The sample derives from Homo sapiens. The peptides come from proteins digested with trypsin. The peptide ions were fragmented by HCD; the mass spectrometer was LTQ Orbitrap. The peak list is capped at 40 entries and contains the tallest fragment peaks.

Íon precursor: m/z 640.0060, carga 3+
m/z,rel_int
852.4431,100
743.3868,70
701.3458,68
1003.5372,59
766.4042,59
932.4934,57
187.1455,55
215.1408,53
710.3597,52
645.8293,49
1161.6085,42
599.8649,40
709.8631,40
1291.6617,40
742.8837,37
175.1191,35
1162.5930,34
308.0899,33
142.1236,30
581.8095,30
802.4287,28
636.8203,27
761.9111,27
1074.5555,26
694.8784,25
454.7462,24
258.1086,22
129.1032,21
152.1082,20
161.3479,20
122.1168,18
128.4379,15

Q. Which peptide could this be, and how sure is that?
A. LTTALQESAASVEQWKR
Match probability: 99%

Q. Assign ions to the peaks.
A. 152.11 is y2++; 175.12 is y1; 187.15 is a2; 215.14 is b2; 258.11 is internal QE; 636.82 is y11-H2O++; 645.83 is y11++; 701.35 is y12-NH3++; 709.86 is y12++; 710.36 is y12++ isotope; 766.40 is y13++; 852.44 is y15++; 932.49 is y7; 1003.54 is y8; 1074.56 is y9; 1161.61 is y10